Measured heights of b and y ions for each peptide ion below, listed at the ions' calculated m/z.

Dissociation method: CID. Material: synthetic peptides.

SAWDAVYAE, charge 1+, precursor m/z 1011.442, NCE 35
345.1557 <1%> [b3]
382.1609 <2%> [y3]
460.1827 <3%> [b4]
481.2293 <2%> [y4]
531.2198 <12%> [b5]
552.2664 <1%> [y5]
630.2882 <49%> [b6]
667.2933 <3%> [y6]
793.3515 <70%> [b7]
853.3727 <6%> [y7]
864.3887 <100%> [b8]
924.4098 <1%> [y8]

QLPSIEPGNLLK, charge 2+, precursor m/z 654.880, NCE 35
242.1499 <13%> [b2]
534.3084 <100%> [y10 2+]
539.3188 <3%> [b5]
641.3981 <42%> [y6]
668.3614 <3%> [b6]
770.4407 <37%> [y7]
883.5247 <3%> [y8]
970.5568 <2%> [y9]
1067.6095 <76%> [y10]

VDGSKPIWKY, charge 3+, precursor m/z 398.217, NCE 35
182.0812 <2%> [y1]
215.1026 <13%> [b2]
353.6998 <2%> [y5 2+]
461.2633 <1%> [y7 2+]
489.7740 <100%> [y8 2+]
496.2554 <2%> [y3]
506.2847 <1%> [b9 2+]
547.2875 <87%> [y9 2+]
706.3923 <1%> [y5]

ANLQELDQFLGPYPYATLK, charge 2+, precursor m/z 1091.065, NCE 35
361.2445 <2%> [y3]
432.2816 <5%> [y4]
556.2725 <1%> [b5]
669.3566 <2%> [b6]
692.3978 <17%> [y6]
784.3835 <3%> [b7]
855.4611 <1%> [y7]
877.9536 <1%> [y15 2+]
912.4421 <5%> [b8]
941.9829 <3%> [y16 2+]
952.5139 <30%> [y8]
998.5250 <3%> [y17 2+]
1009.5353 <100%> [y9]
1059.5105 <13%> [b9]
1122.6194 <26%> [y10]
1172.5946 <29%> [b10]
1229.6161 <11%> [b11]
1269.6877 <14%> [y11]
1397.7463 <5%> [y12]
1489.7322 <9%> [b13]
1512.7733 <8%> [y13]
1625.8574 <4%> [y14]
1749.8483 <4%> [b15]
1754.9000 <2%> [y15]
1820.8854 <2%> [b16]
1921.9331 <1%> [b17]

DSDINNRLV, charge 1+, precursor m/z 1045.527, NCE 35
501.3144 <2%> [y4]
615.3573 <2%> [y5]
728.4413 <100%> [y6]
815.3642 <15%> [b7]
843.4683 <4%> [y7]
928.4483 <7%> [b8]
930.5003 <98%> [y8]

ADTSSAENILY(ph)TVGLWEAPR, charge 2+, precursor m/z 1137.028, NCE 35
343.2088 <9%> [y3]
472.2514 <20%> [y4]
658.3307 <100%> [y5]
662.2628 <1%> [b7]
771.4148 <23%> [y6]
776.3057 <4%> [b8]
828.4363 <89%> [y7]
870.9214 <6%> [y14 2+]
889.3898 <19%> [b9]
927.5047 <18%> [y8]
949.9561 <1%> [y16 2+]
993.4720 <2%> [y17 2+]
1002.4738 <11%> [b10]
1028.5524 <45%> [y9]
1043.9958 <3%> [y18 2+]
1101.5094 <4%> [y19 2+]
1245.5035 <22%> [b11]
1271.5820 <35%> [y10]
1346.5511 <8%> [b12]
1384.6661 <37%> [y11]
1445.6196 <16%> [b13]
1497.7501 <10%> [y12]
1502.6410 <11%> [b14]
1611.7931 <9%> [y13]
1615.7251 <42%> [b15]
1740.8357 <3%> [y14]
1801.8044 <15%> [b16]
1811.8728 <3%> [y15]
1930.8470 <12%> [b17]
1985.9369 <1%> [y17]

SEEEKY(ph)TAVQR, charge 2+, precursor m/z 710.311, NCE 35
217.0819 <8%> [b2]
287.6690 <2%> [y5 2+]
303.1775 <38%> [y2]
346.1245 <5%> [b3]
402.2459 <36%> [y3]
409.1838 <2%> [y6 2+]
473.2831 <53%> [y4]
474.1733 <16%> [b7 2+]
475.1671 <17%> [b4]
509.6919 <5%> [b8 2+]
537.7526 <23%> [y8 2+]
559.2261 <5%> [b9 2+]
574.3307 <57%> [y5]
602.2739 <30%> [y9 2+]
603.2620 <10%> [b5]
623.2554 <10%> [b10 2+]
666.7952 <19%> [y10 2+]
817.3604 <100%> [y6]
846.2917 <20%> [b6]
945.4554 <47%> [y7]
947.3394 <13%> [b7]
1018.3765 <17%> [b8]
1074.4979 <5%> [y8]
1117.4449 <26%> [b9]
1203.5405 <6%> [y9]
1245.5035 <16%> [b10]

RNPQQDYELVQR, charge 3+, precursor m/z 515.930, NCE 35
175.1190 <17%> [y1]
201.6266 <2%> [y3 2+]
248.6350 <7%> [b4 2+]
258.1686 <11%> [y4 2+]
271.1513 <16%> [b2]
303.1775 <46%> [y2]
312.6642 <20%> [b5 2+]
322.6899 <4%> [y5 2+]
368.2041 <1%> [b3]
370.1777 <30%> [b6 2+]
402.2459 <100%> [y3]
404.2216 <16%> [y6 2+]
451.7094 <98%> [b7 2+]
461.7351 <9%> [y7 2+]
496.2627 <22%> [b4]
525.7643 <5%> [y8 2+]
572.7727 <86%> [b9 2+]
622.3069 <74%> [b10 2+]
624.3212 <11%> [b5]
638.3200 <7%> [y10 2+]
644.3726 <71%> [y5]
686.3362 <46%> [b11 2+]
739.3482 <27%> [b6]
807.4359 <21%> [y6]
902.4115 <8%> [b7]
922.4629 <12%> [y7]
1031.4541 <9%> [b8]
1050.5215 <3%> [y8]
1144.5382 <2%> [b9]

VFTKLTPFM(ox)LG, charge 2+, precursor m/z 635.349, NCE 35
247.1441 <3%> [b2]
336.1588 <3%> [y3]
348.1918 <2%> [b3]
476.2867 <3%> [b4]
483.2272 <2%> [y4]
512.2808 <5%> [y9 2+]
541.2912 <19%> [b9 2+]
580.2800 <95%> [y5]
585.8150 <3%> [y10 2+]
589.3708 <28%> [b5]
597.8332 <38%> [b10 2+]
681.3276 <17%> [y6]
690.4185 <100%> [b6]
787.4713 <2%> [b7]
794.4117 <3%> [y7]
922.5067 <3%> [y8]
934.5397 <5%> [b8]
1023.5543 <19%> [y9]
1081.5751 <12%> [b9]

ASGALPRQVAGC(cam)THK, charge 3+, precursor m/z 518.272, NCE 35
159.0764 <3%> [b2]
216.0979 <1%> [b3]
287.1350 <3%> [b4]
337.1580 <1%> [y6 2+]
391.2194 <1%> [b8 2+]
400.2191 <9%> [b5]
440.7536 <3%> [b9 2+]
476.2722 <6%> [b10 2+]
504.7829 <1%> [b11 2+]
528.7720 <1%> [y9 2+]
577.2984 <73%> [y10 2+]
584.7982 <1%> [b12 2+]
602.2715 <6%> [y5]
633.8404 <27%> [y11 2+]
635.3221 <4%> [b13 2+]
669.3589 <8%> [y12 2+]
673.3086 <7%> [y6]
697.8697 <100%> [y13 2+]
703.8515 <3%> [b14 2+]
741.3857 <13%> [y14 2+]

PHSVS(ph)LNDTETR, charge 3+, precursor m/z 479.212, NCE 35
175.1190 <13%> [y1]
203.1082 <2%> [y3 2+]
211.1133 <4%> [b4 2+]
235.1190 <11%> [b2]
253.6321 <12%> [y4 2+]
276.1666 <32%> [y2]
294.6125 <11%> [b5 2+]
311.1456 <6%> [y5 2+]
322.1510 <4%> [b3]
351.1545 <36%> [b6 2+]
368.1670 <45%> [y6 2+]
405.2092 <58%> [y3]
408.1760 <91%> [b7 2+]
421.2194 <21%> [b4]
424.7090 <27%> [y7 2+]
465.6895 <100%> [b8 2+]
506.2569 <63%> [y4]
508.2082 <11%> [y8 2+]
516.2133 <31%> [b9 2+]
557.7424 <27%> [y9 2+]
580.7346 <21%> [b10 2+]
588.2178 <26%> [b5]
601.2585 <9%> [y10 2+]
621.2839 <62%> [y5]
631.2585 <10%> [b11 2+]
701.3018 <35%> [b6]
735.3268 <28%> [y6]
815.3447 <7%> [b7]
848.4108 <2%> [y7]
930.3717 <3%> [b8]